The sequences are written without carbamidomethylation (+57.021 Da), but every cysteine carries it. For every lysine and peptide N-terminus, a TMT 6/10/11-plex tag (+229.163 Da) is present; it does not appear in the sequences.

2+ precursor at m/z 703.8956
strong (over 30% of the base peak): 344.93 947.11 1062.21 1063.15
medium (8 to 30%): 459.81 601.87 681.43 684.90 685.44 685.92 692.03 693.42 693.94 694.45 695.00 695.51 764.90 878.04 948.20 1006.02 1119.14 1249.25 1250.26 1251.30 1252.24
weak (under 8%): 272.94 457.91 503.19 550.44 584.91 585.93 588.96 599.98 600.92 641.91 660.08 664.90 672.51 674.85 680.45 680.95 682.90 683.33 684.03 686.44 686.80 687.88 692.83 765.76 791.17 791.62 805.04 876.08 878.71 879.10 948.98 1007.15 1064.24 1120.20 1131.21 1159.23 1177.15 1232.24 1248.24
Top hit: DDAAYLAGLIR (confidence 99%)
Modified residues: only the fixed ones | Elemental formula: C60[13C]4H104N15[15N]O19 | Theoretical neutral mass: 1405.7768 Da | Mass error: -0.1 ppm | Matched intensity: 53% | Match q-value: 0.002 | Protein's organism: Homo sapiens | Neutral mass: 1405.777 Da | Residues whose order the peaks leave open: none
Fragment matches: 457.91 is y4, 805.04 is y7, 876.08 is y8, 947.11 is y9, 1062.21 is y10, 344.93 is b1, 459.81 is b2, 601.87 is b4, 764.90 is b5, 878.04 is b6, 1006.02 is b8, 1119.14 is b9, 1232.24 is b10, 694.45 is precursor-H2O²⁺, 765.76 is b5 iso1, 948.20 is y9 iso1, 1007.15 is b8 iso1, 1063.15 is y10 iso1, 1120.20 is b9 iso1

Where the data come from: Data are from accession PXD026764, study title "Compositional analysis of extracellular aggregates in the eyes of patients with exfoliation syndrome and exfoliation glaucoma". Species sampled: Homo sapiens. Lens capsule and aqueous humor from cataract surgery patients with exfoliation syndrome or exfoliation glaucoma were compared with cataract controls using TMT proteomics. The aim was to define the composition of exfoliation material and find biomarkers. Capsules decellularized, lysed in SDS, S-trap trypsin digestion, TMT 11-plex labeling, pH 9 reversed-phase step elution by ACN percentage, then low-pH C18 nanoLC on Orbitrap Fusion with MS3 reporter detection. Recorded for this sample: material: lens capsule; fraction: 21% acetonitrile elution step. The sample was digested using trypsin. MS2 spectra: CID, acquired on Orbitrap Fusion. MS2 resolution: low (0.5 m/z tolerance).